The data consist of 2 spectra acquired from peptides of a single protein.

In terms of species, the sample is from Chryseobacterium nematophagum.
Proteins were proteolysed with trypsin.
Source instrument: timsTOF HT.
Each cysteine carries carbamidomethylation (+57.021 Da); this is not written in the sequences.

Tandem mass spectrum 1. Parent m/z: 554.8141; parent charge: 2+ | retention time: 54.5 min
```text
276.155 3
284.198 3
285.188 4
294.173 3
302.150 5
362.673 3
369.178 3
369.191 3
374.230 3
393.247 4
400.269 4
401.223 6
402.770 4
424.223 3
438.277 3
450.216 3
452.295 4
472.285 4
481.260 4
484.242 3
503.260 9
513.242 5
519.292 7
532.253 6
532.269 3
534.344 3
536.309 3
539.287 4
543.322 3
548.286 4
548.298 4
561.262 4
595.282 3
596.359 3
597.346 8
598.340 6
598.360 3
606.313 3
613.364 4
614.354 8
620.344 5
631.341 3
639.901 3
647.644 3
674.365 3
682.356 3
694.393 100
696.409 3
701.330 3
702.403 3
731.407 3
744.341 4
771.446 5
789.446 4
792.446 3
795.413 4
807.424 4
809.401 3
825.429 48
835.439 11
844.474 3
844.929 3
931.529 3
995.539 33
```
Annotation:
| m/z | ion |
|---|---|
| 393.25 | y3 +VFK |
| 597.35 | y5 +GF |
| 694.39 | y6 +P |
| 825.43 | y7 +M |
| 995.54 | y9 +GI |
| 284.20 | b3 +IGI |
| 302.15 | PGF internal |
| 548.29 | PGFVF internal |
Proposed sequence: IGIMPGFVFK
Posterior probability: 99%

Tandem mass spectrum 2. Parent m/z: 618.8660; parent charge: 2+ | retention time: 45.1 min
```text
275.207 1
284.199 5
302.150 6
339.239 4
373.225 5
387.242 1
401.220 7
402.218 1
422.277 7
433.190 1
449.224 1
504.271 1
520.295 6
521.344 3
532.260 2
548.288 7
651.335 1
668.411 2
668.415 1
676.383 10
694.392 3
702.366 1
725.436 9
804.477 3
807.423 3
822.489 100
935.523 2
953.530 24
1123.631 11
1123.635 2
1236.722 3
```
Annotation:
| m/z | ion |
|---|---|
| 275.21 | y2 +KK |
| 422.28 | y3 +F |
| 521.34 | y4 +V |
| 668.41 | y5 +F |
| 725.44 | y6 +G |
| 822.49 | y7 +P |
| 953.53 | y8 +M |
| 1123.64 | y10 +GI |
| 284.20 | b3 +IGI |
| 1236.72 | p |
| 302.15 | PGF internal |
| 401.22 | PGFV internal |
| 433.19 | MPGF internal |
| 548.29 | PGFVF internal |
| 676.38 | PGFVFK internal |
Proposed sequence: IGIMPGFVFKK
Posterior probability: 99%

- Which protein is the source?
  Succinate--CoA ligase [ADP-forming] subunit alpha (sucD, A0A3M7LBH3).

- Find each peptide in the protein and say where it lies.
  IGIMPGFVFK (135-144), IGIMPGFVFKK (135-145).

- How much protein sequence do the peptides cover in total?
  They cover 11 of 293 residues (4%).